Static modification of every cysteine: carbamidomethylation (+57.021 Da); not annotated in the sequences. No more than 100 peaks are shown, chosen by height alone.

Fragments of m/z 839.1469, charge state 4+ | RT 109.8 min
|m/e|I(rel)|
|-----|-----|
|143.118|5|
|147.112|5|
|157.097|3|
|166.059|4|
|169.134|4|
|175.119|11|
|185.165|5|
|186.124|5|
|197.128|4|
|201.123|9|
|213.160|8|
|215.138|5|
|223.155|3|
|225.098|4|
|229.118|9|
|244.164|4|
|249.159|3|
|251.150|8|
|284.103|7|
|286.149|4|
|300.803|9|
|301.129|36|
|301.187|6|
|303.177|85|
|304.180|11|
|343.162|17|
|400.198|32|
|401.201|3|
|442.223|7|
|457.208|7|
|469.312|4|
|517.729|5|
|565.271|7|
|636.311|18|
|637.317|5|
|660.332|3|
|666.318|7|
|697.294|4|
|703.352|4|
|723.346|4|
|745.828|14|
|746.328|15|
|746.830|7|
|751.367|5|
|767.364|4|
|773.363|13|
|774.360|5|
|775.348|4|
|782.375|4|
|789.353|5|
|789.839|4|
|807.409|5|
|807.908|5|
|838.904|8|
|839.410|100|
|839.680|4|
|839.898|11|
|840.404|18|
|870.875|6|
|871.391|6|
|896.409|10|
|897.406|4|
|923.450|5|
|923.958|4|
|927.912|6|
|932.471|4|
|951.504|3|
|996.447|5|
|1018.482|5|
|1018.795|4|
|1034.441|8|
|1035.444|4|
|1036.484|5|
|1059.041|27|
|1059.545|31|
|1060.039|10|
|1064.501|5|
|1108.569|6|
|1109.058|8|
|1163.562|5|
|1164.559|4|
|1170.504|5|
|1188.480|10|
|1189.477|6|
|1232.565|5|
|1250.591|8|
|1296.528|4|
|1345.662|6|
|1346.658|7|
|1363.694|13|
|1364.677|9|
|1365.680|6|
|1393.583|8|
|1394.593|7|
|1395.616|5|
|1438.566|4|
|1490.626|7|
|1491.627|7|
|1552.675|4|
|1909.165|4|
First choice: VENVSHTEPAVSLHLYSPPFDTCHAFDQR
ID confidence: 0.99
Elemental formula: C148H217N41O47S | Backbone bonds with an ion: 21 of 28 | Organism: Rattus norvegicus | Observed mass: 3352.558 Da | Residues whose order the peaks leave open: V1-E2, S5-H6, P9-A10, H14-L15, F20-D21, T22-C23, F26-D27
Peak annotations: y1 (175.119); y2 (303.177); y4 (565.271); y5 (636.311); y6 (773.363); y8 (1034.441); y8^2+ (517.729); y10 (1296.528); y11 (1393.583); y11^2+ (697.294); y12 (1490.626); y12^2+ (745.828); y13^2+ (789.353); y14^2+ (870.875); b2 (229.118); b3 (343.162); b4 (442.223); b6 (666.318); b7 (767.364); b8 (896.409); b10 (1064.501); b11 (1163.562); b12 (1250.591); b13 (1363.694); b15^2+ (807.409); b17^2+ (932.471); y2-NH3 (286.149); y3-H2O (400.198); b12-H2O (1232.565); b13-H2O (1345.662); b13-NH3 (1346.658); b17-H2O^2+ (923.450); a2 (201.123); internal LH-CO (223.155); internal SH (225.098); internal LH (251.150); internal PPFD (457.208); y2 isotope (304.180); y3-H2O isotope (401.201); y5 isotope (637.317); y12^2+ isotope (746.328); y12^2+ 2nd isotope (746.830); y6 isotope (774.360); b15^2+ isotope (807.908); b8 isotope (897.406); b17-H2O^2+ isotope (923.958); y8 isotope (1035.444); b11 isotope (1164.559); y11 isotope (1394.593); y12 isotope (1491.627)

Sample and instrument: The sample derives from Rattus norvegicus. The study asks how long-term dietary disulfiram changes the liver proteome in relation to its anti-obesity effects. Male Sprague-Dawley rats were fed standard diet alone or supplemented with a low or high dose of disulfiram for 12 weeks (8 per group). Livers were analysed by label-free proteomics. Sample conditions: strain: Sprague-Dawley; material: liver; treatment: disulfiram; dose: 100 mg/kg body weight; medium: standard diet; time: 12 weeks. Proteolysis was carried out with trypsin. Fragmentation by HCD; spectra measured on Q Exactive.